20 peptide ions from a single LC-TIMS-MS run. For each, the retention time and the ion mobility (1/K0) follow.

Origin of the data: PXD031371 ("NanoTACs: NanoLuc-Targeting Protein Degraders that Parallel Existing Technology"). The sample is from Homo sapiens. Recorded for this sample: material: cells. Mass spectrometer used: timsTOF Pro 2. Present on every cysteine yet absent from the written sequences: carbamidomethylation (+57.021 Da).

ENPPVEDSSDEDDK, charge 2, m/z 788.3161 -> 1/K0 0.961, RT 35.7 min
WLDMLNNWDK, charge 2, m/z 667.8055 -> 1/K0 0.932, RT 98.2 min
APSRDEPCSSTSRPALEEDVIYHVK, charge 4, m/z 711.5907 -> 1/K0 0.938, RT 60.7 min
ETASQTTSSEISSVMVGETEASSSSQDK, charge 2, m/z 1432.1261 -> 1/K0 1.371, RT 78.9 min
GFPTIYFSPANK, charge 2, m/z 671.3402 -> 1/K0 0.936, RT 86.7 min
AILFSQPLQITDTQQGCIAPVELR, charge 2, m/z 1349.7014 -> 1/K0 1.340, RT 104.0 min
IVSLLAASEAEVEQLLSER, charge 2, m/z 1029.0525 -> 1/K0 1.169, RT 117.1 min
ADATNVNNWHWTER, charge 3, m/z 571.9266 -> 1/K0 0.812, RT 61.8 min
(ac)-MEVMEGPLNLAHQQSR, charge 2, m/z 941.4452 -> 1/K0 1.126, RT 95.0 min
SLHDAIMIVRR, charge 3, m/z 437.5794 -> 1/K0 0.744, RT 54.4 min
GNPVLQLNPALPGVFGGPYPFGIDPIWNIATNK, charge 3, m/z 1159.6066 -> 1/K0 1.105, RT 118.5 min
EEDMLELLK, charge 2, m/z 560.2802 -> 1/K0 0.891, RT 90.2 min
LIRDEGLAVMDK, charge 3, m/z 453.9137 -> 1/K0 0.723, RT 57.9 min
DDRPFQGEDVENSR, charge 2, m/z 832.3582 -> 1/K0 0.992, RT 45.9 min
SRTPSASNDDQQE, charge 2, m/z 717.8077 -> 1/K0 0.926, RT 11.6 min
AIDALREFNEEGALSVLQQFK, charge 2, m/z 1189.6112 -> 1/K0 1.275, RT 107.0 min
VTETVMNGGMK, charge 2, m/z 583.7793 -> 1/K0 0.865, RT 42.9 min
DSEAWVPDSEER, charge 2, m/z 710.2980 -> 1/K0 0.935, RT 59.5 min
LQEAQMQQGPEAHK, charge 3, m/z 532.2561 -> 1/K0 0.782, RT 34.9 min
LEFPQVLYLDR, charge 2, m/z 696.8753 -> 1/K0 0.982, RT 100.2 min